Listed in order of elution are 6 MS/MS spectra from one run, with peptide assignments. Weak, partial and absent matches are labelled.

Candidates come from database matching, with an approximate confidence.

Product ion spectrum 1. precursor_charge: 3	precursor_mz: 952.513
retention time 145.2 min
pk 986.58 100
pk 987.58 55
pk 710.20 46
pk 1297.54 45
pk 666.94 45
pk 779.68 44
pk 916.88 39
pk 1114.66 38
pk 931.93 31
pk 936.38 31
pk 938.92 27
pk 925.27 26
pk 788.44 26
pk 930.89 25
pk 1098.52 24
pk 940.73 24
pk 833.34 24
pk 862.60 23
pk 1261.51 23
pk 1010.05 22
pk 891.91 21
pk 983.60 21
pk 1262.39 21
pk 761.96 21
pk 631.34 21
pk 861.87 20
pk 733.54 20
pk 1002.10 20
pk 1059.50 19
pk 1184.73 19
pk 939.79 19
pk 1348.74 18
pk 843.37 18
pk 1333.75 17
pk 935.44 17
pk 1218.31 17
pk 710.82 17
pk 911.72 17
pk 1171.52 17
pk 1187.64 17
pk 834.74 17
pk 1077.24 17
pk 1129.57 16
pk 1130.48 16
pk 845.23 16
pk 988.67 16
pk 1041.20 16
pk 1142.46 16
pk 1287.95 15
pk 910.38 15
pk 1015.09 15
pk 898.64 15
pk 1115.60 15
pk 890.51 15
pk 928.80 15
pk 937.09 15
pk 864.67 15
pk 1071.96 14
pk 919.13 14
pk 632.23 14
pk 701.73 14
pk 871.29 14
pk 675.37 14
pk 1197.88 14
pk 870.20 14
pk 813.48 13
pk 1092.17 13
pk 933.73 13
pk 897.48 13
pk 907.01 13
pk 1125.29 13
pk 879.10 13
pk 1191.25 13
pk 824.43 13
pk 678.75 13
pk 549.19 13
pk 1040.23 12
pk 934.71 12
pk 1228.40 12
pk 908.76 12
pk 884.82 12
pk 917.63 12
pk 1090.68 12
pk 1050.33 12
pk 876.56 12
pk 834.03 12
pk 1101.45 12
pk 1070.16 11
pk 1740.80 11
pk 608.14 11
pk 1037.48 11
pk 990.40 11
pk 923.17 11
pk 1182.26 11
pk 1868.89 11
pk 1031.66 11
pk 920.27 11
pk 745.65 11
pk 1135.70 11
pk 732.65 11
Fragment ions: 675.37: y6, 788.44: y7, 986.58: y9, 1114.66: y10, 1348.74: y12, 761.96: y14++, 898.64: y17++, 732.65: b4, 1059.50: b7, 666.94: b10++, 1740.80: b14, 1868.89: b15, 983.60: b16++, 1090.68: b18++, 1297.54: b22++, 833.34: b5 or y16++, 1191.25: b20++ or y22-H2O++, 1261.51: y11 or b9, 987.58: y9 isotope, 1115.60: y10 isotope
Peptide: [+229.1629]-ILYITPEMAASSSFQPTLNSLVSR selected as M+1
How sure: firm
Competing matches: none close
Chemical formula: C125[13C]4H209N30[15N]O39S; Backbone bonds with an ion: 10 of 23; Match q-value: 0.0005; From protein: ATP-dependent DNA helicase Q5 (RECQL5, O94762); Observed mass: 2854.517 Da (M+1 peak)

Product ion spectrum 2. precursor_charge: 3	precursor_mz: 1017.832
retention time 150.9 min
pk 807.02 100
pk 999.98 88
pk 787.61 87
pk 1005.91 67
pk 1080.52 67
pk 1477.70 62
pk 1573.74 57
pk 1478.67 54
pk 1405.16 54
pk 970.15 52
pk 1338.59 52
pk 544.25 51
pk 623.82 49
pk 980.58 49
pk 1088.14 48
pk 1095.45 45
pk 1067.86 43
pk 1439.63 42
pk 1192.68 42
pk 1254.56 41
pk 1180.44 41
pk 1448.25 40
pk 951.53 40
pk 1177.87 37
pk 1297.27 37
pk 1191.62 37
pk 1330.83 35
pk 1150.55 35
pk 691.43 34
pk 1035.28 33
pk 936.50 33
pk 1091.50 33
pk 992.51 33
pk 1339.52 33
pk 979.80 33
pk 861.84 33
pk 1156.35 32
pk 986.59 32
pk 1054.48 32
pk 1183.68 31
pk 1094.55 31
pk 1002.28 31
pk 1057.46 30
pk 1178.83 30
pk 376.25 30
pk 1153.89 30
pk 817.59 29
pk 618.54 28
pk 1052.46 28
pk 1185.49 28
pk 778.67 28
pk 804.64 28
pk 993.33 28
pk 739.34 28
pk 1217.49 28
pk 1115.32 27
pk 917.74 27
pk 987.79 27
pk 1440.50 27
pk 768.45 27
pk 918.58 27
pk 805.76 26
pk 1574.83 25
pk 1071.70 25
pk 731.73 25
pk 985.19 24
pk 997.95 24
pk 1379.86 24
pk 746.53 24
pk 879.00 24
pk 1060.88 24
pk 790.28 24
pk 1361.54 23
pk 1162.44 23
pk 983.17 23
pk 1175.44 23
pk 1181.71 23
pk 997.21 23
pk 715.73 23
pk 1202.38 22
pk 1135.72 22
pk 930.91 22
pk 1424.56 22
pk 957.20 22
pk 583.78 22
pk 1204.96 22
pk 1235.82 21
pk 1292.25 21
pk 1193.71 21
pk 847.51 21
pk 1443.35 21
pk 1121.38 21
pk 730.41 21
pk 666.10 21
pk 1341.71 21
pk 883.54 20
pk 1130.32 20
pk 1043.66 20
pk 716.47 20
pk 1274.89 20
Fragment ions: 544.25: y5, 691.43: y6, 804.64: y7, 951.53: y8, 1052.46: y9, 1361.54: y12, 1573.74: y14, 787.61: y14++, 1183.68: b8, 1330.83: b9, 1477.70: b10, 999.98: b15++, 1180.44: b18++, 768.45: b5-H2O, 739.34: y13++ or b10++, 1254.56: y21++ or b19++, 1478.67: b10 isotope
Peptide: [+229.1629]-IAEQDFSYFFPDDPPTFIFSPANR selected as M+1
How sure: firm
Competing matches: none close
Chemical formula: C142[13C]4H201N30[15N]O41; Backbone bonds with an ion: 9 of 23; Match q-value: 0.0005; From protein: Bromodomain adjacent to zinc finger domain protein 1A (BAZ1A, Q9NRL2); Observed mass: 3050.474 Da (M+1 peak)

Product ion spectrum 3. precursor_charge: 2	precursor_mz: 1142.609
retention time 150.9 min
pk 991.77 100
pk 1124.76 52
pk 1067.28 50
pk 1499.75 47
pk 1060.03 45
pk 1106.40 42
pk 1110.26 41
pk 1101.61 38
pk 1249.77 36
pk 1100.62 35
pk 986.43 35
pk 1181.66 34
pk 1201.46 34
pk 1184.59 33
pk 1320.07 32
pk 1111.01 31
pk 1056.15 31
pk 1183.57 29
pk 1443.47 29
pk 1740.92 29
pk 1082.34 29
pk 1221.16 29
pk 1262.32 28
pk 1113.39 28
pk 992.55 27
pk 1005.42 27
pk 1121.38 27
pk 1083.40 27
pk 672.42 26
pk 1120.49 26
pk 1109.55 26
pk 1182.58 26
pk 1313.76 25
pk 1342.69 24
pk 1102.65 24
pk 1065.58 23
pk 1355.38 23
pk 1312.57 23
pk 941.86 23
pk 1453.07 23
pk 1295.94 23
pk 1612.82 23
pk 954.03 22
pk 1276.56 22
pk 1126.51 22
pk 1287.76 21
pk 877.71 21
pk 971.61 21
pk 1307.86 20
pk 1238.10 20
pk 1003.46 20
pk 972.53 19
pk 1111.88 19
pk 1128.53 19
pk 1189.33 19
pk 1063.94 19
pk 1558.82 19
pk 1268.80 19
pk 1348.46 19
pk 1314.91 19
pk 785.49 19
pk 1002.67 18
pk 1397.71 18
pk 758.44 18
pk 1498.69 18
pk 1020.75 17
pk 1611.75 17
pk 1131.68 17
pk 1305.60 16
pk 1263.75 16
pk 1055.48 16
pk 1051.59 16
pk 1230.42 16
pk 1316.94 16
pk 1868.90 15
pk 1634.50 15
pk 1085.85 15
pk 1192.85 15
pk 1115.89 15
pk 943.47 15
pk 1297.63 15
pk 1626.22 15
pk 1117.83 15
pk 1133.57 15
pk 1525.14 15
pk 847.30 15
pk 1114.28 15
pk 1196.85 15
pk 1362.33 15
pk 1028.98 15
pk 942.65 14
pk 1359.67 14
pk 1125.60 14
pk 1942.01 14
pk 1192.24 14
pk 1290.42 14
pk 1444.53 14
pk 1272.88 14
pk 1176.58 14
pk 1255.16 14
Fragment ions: 1312.57: y11, 1498.69: y12, 1611.75: y13, 672.42: b3, 785.49: b4, 971.61: b5, 1100.62: b6, 1201.46: b7, 1184.59: b7-NH3, 943.47: a5, 1082.34: y9 or b6-H2O, 1183.57: y10 or b7-H2O
Peptide: [+229.1629]-WQQLWETPTLLWEAPR selected as M+1
How sure: tentative
Competing matches: none close
Observed mass: 2283.203 Da (M+1 peak)

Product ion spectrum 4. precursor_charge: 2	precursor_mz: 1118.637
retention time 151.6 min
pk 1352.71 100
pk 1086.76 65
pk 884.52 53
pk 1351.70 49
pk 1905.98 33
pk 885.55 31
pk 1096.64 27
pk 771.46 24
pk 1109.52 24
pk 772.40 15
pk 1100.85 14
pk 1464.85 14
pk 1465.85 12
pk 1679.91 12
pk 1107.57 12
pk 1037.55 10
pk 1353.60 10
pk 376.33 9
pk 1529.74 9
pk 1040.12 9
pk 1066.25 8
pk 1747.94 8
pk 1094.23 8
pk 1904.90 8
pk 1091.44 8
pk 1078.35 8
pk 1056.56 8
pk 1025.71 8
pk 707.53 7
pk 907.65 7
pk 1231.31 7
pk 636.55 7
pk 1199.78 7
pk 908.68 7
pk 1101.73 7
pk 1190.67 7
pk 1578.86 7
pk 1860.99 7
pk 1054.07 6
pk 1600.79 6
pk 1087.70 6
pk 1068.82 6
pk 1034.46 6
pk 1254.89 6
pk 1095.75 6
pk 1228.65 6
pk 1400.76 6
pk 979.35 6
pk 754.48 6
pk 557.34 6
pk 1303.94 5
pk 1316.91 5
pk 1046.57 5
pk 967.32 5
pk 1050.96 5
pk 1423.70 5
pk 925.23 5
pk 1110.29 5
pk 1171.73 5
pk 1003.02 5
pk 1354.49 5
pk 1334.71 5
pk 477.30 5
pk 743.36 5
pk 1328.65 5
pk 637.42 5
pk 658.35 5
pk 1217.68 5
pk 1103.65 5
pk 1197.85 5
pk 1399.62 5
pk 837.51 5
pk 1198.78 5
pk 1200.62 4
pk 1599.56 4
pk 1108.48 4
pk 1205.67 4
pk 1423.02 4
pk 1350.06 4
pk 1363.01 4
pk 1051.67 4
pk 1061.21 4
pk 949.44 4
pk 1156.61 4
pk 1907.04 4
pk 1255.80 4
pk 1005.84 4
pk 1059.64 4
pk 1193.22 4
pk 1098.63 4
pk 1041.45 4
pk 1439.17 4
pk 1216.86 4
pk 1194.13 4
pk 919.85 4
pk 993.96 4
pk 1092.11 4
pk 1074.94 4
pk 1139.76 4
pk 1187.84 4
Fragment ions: 376.33: y1, 636.55: y3, 707.53: y4, 907.65: y6, 1107.57: y8, 1351.70: y10, 1464.85: y11, 557.34: b3, 658.35: b4, 771.46: b5, 884.52: b6, 1199.78: b9, 1328.65: b10, 1334.71: y10-NH3, 743.36: a5, 1171.73: a9, 772.40: b5 isotope, 885.55: b6 isotope, 1108.48: y8 isotope, 1200.62: b9 isotope, 1465.85: y11 isotope
Peptide: [+229.1629]-TPETLLPFAEAEAFLK[+229.1629] selected as M+1
How sure: firm
Competing matches: none close
Chemical formula: C100[13C]8H169N19[15N]2O29; Backbone bonds with an ion: 10 of 15; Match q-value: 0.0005; From protein: MAP7 domain-containing protein 1 (MAP7D1, Q3KQU3); Observed mass: 2235.259 Da (M+1 peak)

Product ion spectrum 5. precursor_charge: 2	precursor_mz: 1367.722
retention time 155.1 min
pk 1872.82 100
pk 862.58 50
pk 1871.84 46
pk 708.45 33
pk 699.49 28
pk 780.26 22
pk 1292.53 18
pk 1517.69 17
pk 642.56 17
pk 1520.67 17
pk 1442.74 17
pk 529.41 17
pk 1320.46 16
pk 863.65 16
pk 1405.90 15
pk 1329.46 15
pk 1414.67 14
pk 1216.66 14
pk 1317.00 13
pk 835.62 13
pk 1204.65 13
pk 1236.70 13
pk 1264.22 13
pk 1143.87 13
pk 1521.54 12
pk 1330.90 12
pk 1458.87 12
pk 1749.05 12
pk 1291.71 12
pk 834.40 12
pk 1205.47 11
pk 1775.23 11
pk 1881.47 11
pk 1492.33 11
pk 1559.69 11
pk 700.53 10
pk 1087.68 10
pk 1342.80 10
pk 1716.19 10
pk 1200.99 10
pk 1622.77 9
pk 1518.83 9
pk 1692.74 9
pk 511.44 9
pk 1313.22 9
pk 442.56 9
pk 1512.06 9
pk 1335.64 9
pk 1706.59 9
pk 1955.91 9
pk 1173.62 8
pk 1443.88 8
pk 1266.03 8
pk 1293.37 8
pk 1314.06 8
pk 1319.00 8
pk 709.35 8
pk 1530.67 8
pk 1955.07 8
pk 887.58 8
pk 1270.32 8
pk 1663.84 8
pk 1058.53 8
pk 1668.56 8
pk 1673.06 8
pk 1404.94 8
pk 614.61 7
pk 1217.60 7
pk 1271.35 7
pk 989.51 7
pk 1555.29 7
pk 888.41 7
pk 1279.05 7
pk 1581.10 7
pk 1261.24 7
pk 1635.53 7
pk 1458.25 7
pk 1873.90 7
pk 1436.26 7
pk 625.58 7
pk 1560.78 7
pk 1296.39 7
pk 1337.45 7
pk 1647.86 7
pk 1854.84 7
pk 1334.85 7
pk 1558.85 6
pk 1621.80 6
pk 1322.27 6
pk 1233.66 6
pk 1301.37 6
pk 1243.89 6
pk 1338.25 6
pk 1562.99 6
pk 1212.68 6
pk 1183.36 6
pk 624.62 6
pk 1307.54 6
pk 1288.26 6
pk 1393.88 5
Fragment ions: 708.45: y6, 1204.65: y10, 1291.71: y11, 1517.69: y13, 1871.84: y16, 442.56: b2, 529.41: b3, 642.56: b4, 699.49: b5, 862.58: b6, 1087.68: b8, 1216.66: b9, 1442.74: b11, 1854.84: y16-NH3, 511.44: b3-H2O, 624.62: b4-H2O, 614.61: a4, 700.53: b5 isotope, 709.35: y6 isotope, 863.65: b6 isotope, 1205.47: y10 isotope, 1217.60: b9 isotope, 1443.88: b11 isotope, 1518.83: y13 isotope
Peptide: [+229.1629]-LVSIGYPQELLSFAYDSTFPTR selected as M+1
How sure: firm
Competing matches: none close
Chemical formula: C125[13C]4H194N27[15N]O37; Backbone bonds with an ion: 10 of 21; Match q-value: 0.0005; From protein: Cytosolic purine 5'-nucleotidase (NT5C2, P49902); Observed mass: 2733.429 Da (M+1 peak)

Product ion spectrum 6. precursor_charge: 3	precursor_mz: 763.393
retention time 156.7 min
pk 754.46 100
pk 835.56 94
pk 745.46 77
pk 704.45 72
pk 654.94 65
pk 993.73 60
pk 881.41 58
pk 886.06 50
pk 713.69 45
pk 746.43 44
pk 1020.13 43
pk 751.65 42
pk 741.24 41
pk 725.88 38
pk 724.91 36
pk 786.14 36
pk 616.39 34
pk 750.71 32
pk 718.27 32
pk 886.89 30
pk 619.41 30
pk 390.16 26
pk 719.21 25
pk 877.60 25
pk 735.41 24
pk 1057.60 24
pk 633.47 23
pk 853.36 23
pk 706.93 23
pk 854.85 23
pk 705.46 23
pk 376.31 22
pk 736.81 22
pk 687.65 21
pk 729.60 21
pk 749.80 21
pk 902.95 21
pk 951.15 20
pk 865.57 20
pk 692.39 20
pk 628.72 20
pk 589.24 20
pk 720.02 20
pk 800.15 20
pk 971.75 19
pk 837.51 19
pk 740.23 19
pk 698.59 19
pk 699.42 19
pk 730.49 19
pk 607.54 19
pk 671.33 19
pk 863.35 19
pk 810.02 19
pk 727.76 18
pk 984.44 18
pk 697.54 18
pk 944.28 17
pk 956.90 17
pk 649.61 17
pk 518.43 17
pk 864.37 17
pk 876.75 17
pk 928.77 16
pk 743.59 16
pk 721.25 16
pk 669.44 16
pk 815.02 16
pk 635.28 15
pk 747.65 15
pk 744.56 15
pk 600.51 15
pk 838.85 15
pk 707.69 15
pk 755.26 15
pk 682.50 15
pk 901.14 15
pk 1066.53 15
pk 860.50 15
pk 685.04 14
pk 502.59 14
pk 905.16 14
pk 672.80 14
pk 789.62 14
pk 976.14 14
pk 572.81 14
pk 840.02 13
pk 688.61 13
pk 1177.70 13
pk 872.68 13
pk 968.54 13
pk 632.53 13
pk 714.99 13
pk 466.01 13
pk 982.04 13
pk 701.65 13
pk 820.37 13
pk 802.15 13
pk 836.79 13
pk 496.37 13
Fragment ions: 390.16: y4, 518.43: y5, 619.41: y6, 718.27: y7, 881.41: y8, 714.99: y13++, 860.50: b6, 1177.70: b9, 589.24: b9++, 654.94: b10++, 704.45: b11++, 786.14: b12++, 835.56: b13++, 886.06: b14++, 993.73: b16++, 1057.60: b18++, 1020.13: b17-H2O++
Peptide: [+229.1629]-LEGFALMADMVYVTQSAGR
How sure: good
Competing matches: none close
Chemical formula: C98[13C]4H163N24[15N]O30S2; Backbone bonds with an ion: 10 of 18; From protein: U5 small nuclear ribonucleoprotein 200 kDa helicase (SNRNP200, O75643); Observed mass: 2287.157 Da

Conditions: Taxonomy: Homo sapiens. Digestion was done with trypsin. Peptides were fragmented with CID and the spectra were recorded on Orbitrap Fusion Lumos. Fragments were measured at unit resolution, so match them within 0.5 m/z.